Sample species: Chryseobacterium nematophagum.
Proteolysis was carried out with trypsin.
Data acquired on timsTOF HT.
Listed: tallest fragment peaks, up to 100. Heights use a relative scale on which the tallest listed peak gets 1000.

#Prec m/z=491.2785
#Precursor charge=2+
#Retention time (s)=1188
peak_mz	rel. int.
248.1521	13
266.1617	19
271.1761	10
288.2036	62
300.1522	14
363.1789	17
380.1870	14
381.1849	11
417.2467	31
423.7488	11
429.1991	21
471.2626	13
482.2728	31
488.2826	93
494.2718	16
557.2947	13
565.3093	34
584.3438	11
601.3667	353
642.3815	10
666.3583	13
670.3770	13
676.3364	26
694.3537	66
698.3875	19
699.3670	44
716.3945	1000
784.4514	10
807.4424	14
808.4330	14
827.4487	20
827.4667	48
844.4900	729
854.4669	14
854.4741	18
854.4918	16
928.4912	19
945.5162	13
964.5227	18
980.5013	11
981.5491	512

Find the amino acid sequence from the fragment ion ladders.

The precursor's neutral mass is 980.542 Da, given m/z 491.2785 and charge 2+.

For the y series, read from the C-terminus and start from water plus a proton (19.018):
y2 288.2036: +269.1858 = a mass that would fit L/I + R
y3 417.2467: +129.0431 = E
y4 488.2826: +71.0359 = A
y5 601.3667: +113.0841 = L/I
y6 716.3945: +115.0278 = D
y7 844.4900: +128.0955 = K
MH+ - last y ion: 137.06 = H

Beginning at a proton (1.007), read the b ions from the N-terminus:
b2 266.1617: +265.1544 = a mass that would fit H + K
b3 381.1849: +115.0232 = D
b4 494.2718: +113.0869 = L/I
b5 565.3093: +71.0375 = A
b6 694.3537: +129.0444 = E
b7 807.4424: +113.0887 = L/I
MH+ less water exceeds the last b ion by 156.10, corresponding to R

The match is the peptide HKDLAELR. Its calculated mass is 980.540 Da. The mass differences alone cannot distinguish L from I.

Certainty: 99%
Assigned peaks:
y6 716.39
y7 844.49
p 981.55
y5 601.37
y4 488.28
b6 694.35
y2 288.20
y7-NH3 827.47
y6-NH3 699.37
b5 565.31
y3 417.25
p-H2O++ 482.27
b6-H2O 676.34
int DLAE 429.20
y6-H2O 698.39
b2 266.16
b3-H2O 363.18
b4 494.27
b7 807.44
b2-H2O 248.15
a6 666.36
y5-NH3 584.34
b3 381.18
y2-NH3 271.18